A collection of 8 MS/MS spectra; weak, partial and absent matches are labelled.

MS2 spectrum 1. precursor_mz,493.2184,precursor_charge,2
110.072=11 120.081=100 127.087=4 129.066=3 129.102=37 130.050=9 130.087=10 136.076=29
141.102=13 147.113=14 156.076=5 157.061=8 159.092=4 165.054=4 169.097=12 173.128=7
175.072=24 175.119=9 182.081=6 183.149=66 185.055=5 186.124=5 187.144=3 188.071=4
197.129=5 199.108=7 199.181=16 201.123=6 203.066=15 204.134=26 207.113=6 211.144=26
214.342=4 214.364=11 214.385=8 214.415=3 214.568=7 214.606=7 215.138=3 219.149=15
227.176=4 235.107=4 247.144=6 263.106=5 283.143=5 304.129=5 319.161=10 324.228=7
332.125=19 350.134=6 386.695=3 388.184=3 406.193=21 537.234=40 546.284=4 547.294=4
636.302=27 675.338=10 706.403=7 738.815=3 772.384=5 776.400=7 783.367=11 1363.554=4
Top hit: DSFVMSDGK (confidence 0.99)
Bonds covered: 7 of 8
Peak identities:
y1 +K	147.113
y2 +G	204.134
y3 +D	319.161
y4 +S	406.193
y5 +M	537.234
y6 +V	636.302
y7 +F	783.367
b2 +DS	203.066
b3 +F	350.134
y1-18	129.102
y1-17	130.087
y2-18	186.124
y4-18	388.184
b2-18	185.055
b3-18	332.125
a2	175.072
internal SF-28	207.113
internal FV-28	219.149
internal SF	235.107
internal FV	247.144
imm(F)	120.081

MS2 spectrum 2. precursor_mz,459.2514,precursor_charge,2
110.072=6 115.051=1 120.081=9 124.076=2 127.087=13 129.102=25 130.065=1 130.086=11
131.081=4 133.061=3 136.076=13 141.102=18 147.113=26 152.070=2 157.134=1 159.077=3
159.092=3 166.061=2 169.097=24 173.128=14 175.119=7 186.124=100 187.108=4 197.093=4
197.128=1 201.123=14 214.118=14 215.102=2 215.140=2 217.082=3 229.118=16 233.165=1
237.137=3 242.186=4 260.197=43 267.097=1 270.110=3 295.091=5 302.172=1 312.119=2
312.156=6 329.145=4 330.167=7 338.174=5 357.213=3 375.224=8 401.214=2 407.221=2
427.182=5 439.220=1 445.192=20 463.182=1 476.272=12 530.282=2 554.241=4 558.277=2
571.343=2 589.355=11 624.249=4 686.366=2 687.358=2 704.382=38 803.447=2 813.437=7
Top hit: NVDLTDIK (confidence 0.99)
Bonds covered: 7 of 7
Peak identities:
y1 +K	147.113
y2 +I	260.197
y3 +D	375.224
y4 +T	476.272
y5 +L	589.355
y6 +D	704.382
y7 +V	803.447
b2 +NV	214.118
b3 +D	329.145
y1-18	129.102
y1-17	130.086
y2-18	242.186
y3-18	357.213
y5-18	571.343
y6-18	686.366
y6-17	687.358
b2-17	197.093
b3-17	312.119
a2	186.124
internal VD-28	187.108
internal LT-18	197.128
internal DL-28	201.123
internal VD	215.102
internal LT	215.140
internal TD	217.082
internal DL	229.118
internal DLT-18	312.156
internal DLT	330.167
internal DLTD	445.192

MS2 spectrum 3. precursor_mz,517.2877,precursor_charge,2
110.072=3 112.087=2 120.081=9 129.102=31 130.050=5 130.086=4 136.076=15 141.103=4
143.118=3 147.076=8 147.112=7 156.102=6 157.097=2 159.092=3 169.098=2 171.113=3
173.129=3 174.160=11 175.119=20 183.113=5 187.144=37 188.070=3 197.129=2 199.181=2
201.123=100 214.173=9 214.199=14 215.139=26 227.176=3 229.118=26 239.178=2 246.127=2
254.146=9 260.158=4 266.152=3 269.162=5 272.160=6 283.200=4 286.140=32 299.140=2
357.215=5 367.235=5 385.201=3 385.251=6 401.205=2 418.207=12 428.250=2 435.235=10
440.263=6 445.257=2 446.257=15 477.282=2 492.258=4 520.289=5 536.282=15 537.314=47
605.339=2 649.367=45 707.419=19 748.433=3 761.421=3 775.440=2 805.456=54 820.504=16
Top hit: DIGVITPYR (confidence 0.99)
Bonds covered: 6 of 8
Peak identities:
y1 +R	175.119
y3 +PY	435.235
y4 +T	536.282
y5 +I	649.367
y6 +V	748.433
y7 +G	805.456
b2 +DI	229.118
b3 +G	286.140
y3-17	418.207
a2	201.123
internal GV-28	129.102
internal IG-28	143.118
internal GV	157.097
internal IG	171.113
internal IT-28	187.144
internal IT-18	197.129
internal IT	215.139
imm(R-17)	112.087
imm(Y)	136.076

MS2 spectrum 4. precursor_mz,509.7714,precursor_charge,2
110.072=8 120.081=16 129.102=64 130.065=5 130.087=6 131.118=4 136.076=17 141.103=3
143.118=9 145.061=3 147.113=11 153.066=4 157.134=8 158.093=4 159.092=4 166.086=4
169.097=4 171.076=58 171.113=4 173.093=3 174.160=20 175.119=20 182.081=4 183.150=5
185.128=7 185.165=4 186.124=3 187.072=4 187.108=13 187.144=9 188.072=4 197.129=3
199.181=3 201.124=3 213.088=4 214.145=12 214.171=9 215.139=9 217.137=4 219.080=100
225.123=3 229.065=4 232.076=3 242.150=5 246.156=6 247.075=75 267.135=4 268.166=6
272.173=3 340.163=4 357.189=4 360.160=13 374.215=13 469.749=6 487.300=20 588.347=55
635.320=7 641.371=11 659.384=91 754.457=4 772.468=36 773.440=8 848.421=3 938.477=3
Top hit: DMLATIQAR (confidence 0.99)
Bonds covered: 7 of 8
Peak identities:
y1 +R	175.119
y2 +A	246.156
y3 +Q	374.215
y4 +I	487.300
y5 +T	588.347
y6 +A	659.384
y7 +L	772.468
b2 +DM	247.075
b3 +L	360.160
y1-17	158.093
y3-17	357.189
y6-18	641.371
y7-18	754.457
b2-18	229.065
a2	219.080
internal LA-28	157.134
internal AT	173.093
internal LA	185.128
internal TI-28	187.144
internal TI-18	197.129
internal TI	215.139
internal IQ	242.150

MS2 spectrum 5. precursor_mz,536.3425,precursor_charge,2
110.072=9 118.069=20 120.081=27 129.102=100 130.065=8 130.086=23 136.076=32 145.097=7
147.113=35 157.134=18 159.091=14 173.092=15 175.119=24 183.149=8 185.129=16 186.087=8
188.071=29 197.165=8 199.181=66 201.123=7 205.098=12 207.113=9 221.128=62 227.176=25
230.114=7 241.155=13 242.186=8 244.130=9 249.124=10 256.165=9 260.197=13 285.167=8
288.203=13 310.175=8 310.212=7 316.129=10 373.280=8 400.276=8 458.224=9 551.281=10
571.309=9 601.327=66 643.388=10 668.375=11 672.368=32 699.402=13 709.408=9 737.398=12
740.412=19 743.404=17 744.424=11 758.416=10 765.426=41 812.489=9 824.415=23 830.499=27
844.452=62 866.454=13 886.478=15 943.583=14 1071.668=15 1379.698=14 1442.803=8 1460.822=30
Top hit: KLTQLDILK (confidence 0.90)
Bonds covered: 5 of 8
Peak identities:
y1 +K	147.113
y2 +L	260.197
y3 +I	373.280
y7	830.499
y8 +L	943.583
b2 +KL	242.186
b6	699.402
b7 +I	812.489
y1-18	129.102
y1-17	130.086
prec	1071.668

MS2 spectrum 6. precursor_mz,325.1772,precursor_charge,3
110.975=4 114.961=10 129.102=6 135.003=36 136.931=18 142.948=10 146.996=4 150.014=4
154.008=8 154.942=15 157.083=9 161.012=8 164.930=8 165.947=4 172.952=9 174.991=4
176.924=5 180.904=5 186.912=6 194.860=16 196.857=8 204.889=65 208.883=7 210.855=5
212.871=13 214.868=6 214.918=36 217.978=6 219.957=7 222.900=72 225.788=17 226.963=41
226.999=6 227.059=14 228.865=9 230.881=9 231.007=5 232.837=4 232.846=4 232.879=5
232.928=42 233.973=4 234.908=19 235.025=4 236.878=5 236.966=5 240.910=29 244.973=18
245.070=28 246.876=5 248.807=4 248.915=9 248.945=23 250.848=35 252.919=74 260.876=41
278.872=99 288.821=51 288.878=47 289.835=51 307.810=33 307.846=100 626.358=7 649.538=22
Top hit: not identified

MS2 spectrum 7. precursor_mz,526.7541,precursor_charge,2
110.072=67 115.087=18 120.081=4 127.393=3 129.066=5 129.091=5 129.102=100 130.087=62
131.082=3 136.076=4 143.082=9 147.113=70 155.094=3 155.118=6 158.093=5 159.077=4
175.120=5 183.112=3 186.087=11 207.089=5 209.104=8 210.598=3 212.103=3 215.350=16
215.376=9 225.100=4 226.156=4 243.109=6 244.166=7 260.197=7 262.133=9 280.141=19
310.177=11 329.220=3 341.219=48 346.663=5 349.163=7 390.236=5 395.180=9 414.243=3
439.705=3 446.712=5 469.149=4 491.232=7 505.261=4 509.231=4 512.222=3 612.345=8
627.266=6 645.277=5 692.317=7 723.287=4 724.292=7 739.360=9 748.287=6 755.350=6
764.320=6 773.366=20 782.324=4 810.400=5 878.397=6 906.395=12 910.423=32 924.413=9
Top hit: GANASFDKDK (confidence 0.95)
Bonds covered: 6 of 9
Peak identities:
y1 +K	147.113
y3 +KD	390.236
y4 +D	505.261
y6 +SF	739.360
y7 +A	810.400
b2 +GA	129.066
b3 +N	243.109
b9	906.395
y1-18	129.102
y1-17	130.087
b3-18	225.100
b8-18	773.366
a9	878.397
imm(F)	120.081

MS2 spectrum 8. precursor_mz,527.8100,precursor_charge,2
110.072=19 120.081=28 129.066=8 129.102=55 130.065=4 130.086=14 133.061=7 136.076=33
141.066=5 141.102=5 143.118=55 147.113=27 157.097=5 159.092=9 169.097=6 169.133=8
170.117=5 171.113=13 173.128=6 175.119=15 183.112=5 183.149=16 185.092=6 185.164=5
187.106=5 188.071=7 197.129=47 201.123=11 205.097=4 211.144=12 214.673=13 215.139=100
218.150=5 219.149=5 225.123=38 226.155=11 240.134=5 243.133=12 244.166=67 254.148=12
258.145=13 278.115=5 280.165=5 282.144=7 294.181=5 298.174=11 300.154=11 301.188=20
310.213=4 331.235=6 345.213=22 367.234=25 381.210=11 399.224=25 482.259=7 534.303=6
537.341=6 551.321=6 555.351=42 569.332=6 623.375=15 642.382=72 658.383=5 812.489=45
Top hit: ELGISPLTPK (confidence 0.98)
Bonds covered: 7 of 9
Peak identities:
y1 +K	147.113
y2 +P	244.166
y3 +T	345.213
y5 +PL	555.351
y6 +S	642.382
y8 +GI	812.489
b2 +EL	243.133
b3 +G	300.154
y1-18	129.102
y1-17	130.086
y2-18	226.155
y5-18	537.341
b2-18	225.123
b3-18	282.144
b5-18	482.259
a2	215.139
internal LG-28	143.118
internal SP-28	157.097
internal LG	171.113
internal IS-28	173.128
internal IS-18	183.112
internal PL-28	183.149
internal SP	185.092
internal IS	201.123
internal PL	211.144
internal GIS-18	240.134
internal GIS	258.145
internal ISP-18	280.165
internal ISP	298.174
internal SPLT	399.224

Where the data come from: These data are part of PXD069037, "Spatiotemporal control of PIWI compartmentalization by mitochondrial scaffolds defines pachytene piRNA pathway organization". The origin of the sample is Mus musculus. Testis lysates immunoprecipitated with anti-ASZ1 or rabbit IgG on Protein A agarose; SDS elution, SP3 trypsin digestion; C18 PepMap 35-min gradient; Q Exactive HF-X, top-10 HCD DDA. The sample: material: testis; genotype: wild type; time: adult; extract: immunoprecipitate. Digestion enzyme: trypsin. Where isotope peaks gave a fragment's charge, it was converted to its singly charged m/z.